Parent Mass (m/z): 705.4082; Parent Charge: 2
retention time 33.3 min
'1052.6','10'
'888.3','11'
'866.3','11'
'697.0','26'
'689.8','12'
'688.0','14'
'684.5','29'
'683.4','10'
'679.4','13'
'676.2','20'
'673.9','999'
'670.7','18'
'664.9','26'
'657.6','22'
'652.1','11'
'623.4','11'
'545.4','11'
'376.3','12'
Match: [TMT6plex]-ESVTQIM[Oxidation]K[TMT6plex] (probable, 90%)
Mods: a TMT 6/10/11-plex tag on the N-terminus, oxidation on M7 and a TMT 6/10/11-plex tag on K8; Chemical formula: C55[13C]8H110N12[15N]2O19S; Theoretical neutral mass: 1408.8001 Da; Mass error: +1.2 ppm; Share of listed intensity explained: 0%; From protein: Sphingosine-1-phosphate lyase 1 (SGPL1, O95470); Residues: 506-513; Protein's organism: Homo sapiens; Order taken from the database: E1-K8
Interpreted peaks: no ion series assigned

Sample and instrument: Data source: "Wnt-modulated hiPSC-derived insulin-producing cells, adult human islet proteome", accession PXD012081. The sample is from Homo sapiens. Recorded for this sample: run type: fraction series; material: hiPSC-derived pancreatic endocrine cells and adult pancreatic islets (mixed in TMT pool); extract: basic pH reversed-phase peptide fraction. Proteins were digested with trypsin. Mass spectrometer Orbitrap Fusion, fragmentation CID. Fragment m/z values are accurate only to about 0.5.